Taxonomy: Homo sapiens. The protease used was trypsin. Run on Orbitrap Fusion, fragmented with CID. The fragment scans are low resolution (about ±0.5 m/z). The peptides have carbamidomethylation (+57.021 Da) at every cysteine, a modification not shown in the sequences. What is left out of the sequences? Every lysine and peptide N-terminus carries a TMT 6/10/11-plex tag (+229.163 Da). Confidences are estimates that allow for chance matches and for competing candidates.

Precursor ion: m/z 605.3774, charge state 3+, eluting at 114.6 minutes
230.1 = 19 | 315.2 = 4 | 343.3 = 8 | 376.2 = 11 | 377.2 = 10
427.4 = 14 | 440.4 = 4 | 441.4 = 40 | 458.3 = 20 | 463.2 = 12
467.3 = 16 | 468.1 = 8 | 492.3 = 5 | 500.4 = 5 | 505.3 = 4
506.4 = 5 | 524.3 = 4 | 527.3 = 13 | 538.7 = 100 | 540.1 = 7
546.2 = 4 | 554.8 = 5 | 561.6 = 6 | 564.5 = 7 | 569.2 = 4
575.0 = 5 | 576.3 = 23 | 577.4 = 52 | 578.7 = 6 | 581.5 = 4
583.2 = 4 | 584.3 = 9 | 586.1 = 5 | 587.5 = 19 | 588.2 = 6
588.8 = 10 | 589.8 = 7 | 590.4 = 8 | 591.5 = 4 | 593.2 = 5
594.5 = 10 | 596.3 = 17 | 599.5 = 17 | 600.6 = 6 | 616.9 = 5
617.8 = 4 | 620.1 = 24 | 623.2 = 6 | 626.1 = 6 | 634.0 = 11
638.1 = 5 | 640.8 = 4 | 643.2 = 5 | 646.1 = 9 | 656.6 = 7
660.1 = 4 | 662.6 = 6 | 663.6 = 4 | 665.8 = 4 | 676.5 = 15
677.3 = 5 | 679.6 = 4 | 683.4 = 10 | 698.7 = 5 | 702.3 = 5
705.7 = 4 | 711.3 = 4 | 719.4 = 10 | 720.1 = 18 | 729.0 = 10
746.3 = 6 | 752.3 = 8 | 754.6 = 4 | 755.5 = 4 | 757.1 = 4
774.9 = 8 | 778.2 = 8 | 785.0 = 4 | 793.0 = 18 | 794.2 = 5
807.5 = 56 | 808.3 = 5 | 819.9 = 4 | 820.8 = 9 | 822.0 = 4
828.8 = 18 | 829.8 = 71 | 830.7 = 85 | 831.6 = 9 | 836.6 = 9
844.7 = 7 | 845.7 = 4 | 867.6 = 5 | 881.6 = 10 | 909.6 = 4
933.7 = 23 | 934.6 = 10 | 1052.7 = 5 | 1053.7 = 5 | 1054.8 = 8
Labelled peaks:
m/z 376.2: y1 +K
m/z 463.2: y2 +S
m/z 576.3: y3 +L
m/z 836.6: y5 +PY
m/z 933.7: y6 +P
m/z 467.3: y6^2
m/z 646.1: y7^2 +K
m/z 719.4: y8^2 +F
m/z 524.3: b2 +FF
m/z 881.6: b3 +K
m/z 441.4: b3^2
m/z 538.7: b5^2 +PP
m/z 620.1: b6^2 +Y
m/z 676.5: b7^2 +L
m/z 720.1: b8^2 +S
m/z 599.5: p-H2O^3
m/z 934.6: y6 iso1
Likeliest peptide: FFKPPYLSK (very strong, 99%)
Cleavages seen: 8 of 8 | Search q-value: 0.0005 | Taxon: Homo sapiens | Neutral mass: 1813.110 Da | Stretches of unproven order: none